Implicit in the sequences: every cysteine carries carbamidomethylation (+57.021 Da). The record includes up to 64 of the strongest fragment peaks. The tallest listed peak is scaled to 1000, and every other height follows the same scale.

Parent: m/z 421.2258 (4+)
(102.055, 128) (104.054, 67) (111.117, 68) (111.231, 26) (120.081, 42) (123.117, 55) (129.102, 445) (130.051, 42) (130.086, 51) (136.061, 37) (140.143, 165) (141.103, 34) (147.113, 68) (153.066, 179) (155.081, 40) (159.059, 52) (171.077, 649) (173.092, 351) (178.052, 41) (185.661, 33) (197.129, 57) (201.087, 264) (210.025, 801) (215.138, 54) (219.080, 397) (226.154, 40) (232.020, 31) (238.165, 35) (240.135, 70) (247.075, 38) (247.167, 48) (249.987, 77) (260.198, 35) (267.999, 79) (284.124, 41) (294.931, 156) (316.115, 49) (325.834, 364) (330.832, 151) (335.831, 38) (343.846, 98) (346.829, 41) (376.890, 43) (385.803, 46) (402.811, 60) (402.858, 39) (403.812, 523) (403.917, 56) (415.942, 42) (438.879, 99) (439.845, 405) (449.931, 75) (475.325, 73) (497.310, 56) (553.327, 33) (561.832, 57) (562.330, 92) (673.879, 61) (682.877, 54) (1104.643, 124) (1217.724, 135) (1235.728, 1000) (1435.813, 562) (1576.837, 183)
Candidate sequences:
1. DMAEIEKFDKSKLK, probability 99%
Formula: C74H124N18O24S
Calculated mass: 1680.8757 Da
Precursor error: -0.9 ppm
Backbone bonds with an ion: 7 of 13
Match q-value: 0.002
Protein match: Thymosin beta-4 (TMSB4X, P62328)
Protein positions: 6-19
Order taken from the database: D1-M2, A3-E4, K7-K10, S11-K12
Assigned peaks: 102.055 [imm E] | 104.054 [imm M] | 120.081 [imm F] | 129.102 [y1-H2O] | 130.086 [y1-NH3] | 147.113 [y1] | 219.080 [a2] | 238.165 [y4^2] | 247.075 [b2] | 260.198 [y2] | 475.325 [y4] | 497.310 [y8^2] | 561.832 [y9^2] | 673.879 [y11-H2O^2] | 1104.643 [y9-H2O] | 1217.724 [y10-H2O] | 1235.728 [y10] | 1435.813 [y12]

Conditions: The sample is from Homo sapiens. Sample details: material: blood plasma; extract: acetonitrile precipitation and HLB solid-phase extraction (peptides). The peptides under study were measured in the absence of a protease digestion step. Source instrument: Q Exactive.